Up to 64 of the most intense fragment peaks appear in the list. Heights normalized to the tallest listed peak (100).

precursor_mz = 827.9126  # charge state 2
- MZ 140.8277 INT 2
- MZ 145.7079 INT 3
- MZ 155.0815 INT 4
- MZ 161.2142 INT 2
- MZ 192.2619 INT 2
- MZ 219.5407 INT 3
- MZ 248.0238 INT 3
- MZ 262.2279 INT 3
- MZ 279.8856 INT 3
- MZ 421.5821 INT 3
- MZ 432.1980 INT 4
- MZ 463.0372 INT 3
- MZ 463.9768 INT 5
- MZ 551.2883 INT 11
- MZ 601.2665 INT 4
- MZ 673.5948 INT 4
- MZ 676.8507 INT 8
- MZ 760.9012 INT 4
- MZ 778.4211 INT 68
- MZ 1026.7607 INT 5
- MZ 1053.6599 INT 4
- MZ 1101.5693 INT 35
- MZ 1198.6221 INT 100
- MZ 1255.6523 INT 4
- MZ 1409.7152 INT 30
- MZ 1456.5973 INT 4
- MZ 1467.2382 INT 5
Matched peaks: y_7 778.4211; y_10 +PPE 1101.5693; y_10^2 551.2883; y_11 +P 1198.6221; y_12 +G 1255.6523; y_13^2 +P 676.8507; y_14 +G 1409.7152; internal GP 155.0815
First choice: SSAGPGPPPEPPPPSQR - good
Modifications: none | Precursor error: -0.3 ppm | Intensity explained: 80% | Bond coverage: 6 of 16 | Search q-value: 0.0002 | Order not shown by the fragments: S1-A3, P8-E10, P11-R17

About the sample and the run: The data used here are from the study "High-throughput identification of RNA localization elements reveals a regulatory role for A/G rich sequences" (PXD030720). Species sampled: Mus musculus. Sample conditions: material: RNA pull-down eluate from differentiated neuronal cell lysate; extract: desthiobiotinylated RNA affinity purification. enzyme=trypsin. Instrument of acquisition: Q Exactive HF. Peaks come from MaxQuant's processed lists, in which most multiply charged fragments are given as 1+.